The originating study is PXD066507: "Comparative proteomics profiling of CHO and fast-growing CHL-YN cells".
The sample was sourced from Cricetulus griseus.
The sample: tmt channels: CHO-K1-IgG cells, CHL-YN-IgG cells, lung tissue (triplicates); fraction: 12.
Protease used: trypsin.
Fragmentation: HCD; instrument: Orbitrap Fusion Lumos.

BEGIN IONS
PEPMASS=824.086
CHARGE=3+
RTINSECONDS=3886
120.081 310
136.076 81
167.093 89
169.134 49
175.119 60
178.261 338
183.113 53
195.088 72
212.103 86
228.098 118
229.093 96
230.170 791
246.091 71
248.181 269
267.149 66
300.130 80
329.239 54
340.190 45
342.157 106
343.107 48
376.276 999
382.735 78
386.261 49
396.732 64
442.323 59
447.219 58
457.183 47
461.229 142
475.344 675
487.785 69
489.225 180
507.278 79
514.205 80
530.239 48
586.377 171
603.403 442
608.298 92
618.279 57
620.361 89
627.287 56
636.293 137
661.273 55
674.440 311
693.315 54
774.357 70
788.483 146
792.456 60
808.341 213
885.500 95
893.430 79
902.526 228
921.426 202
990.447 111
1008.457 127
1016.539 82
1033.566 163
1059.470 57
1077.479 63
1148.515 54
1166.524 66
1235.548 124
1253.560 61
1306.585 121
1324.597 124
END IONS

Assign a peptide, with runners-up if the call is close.
1) FFGHFGDLSSASAIMNNAQVK[TMT6plex]: confident, 99%

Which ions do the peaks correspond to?
| m/z | ion |
|---|---|
| 376.276 | y1 |
| 230.170 | intact tag |
| 475.344 | y2 |
| 603.403 | y3 |
| 674.440 | y4 |
| 120.081 | imm(F) |
| 902.526 | y6 |
| 808.341 | b7 |
| 921.426 | b8 |
| 489.225 | b4 |
| 586.377 | y3-NH3 |
| 1033.566 | y7 |
| 788.483 | y5 |
| 461.229 | a4 |
| 636.293 | b5 |
| 1008.457 | b9 |
| 1324.597 | b13 |
| 1235.548 | b12-H2O |
| 1306.585 | b13-H2O |
| 990.447 | b9-H2O |
| 342.157 | internal FGH |
| 229.093 | internal NN |
| 885.500 | y6-NH3 |
| 608.298 | a5 |
| 167.093 | internal GH-CO |
| 1016.539 | y7-NH3 |
| 300.130 | internal NNA |
| 893.430 | a8 |
| 195.088 | internal GH |
| 246.091 | internal MN |
| 267.149 | a2 |
| 1166.524 | b11 |
| 1077.479 | b10-H2O |
| 1253.560 | b12 |
| 618.279 | b5-H2O |
| 627.287 | b12 2+ |
| 1148.515 | b11-H2O |
| 693.315 | b6 |
| 457.183 | internal HFGD |

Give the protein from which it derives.
Olfactory receptor 52Z1-like protein (H671_3g10101, A0A061I7G5), residues 42 to 62; the same sequence is also encoded elsewhere (other genes: 3).

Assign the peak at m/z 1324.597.
The peak at m/z 1324.597 is b13: the first 13 residues (FFGHFGDLSSASA), charge 1+.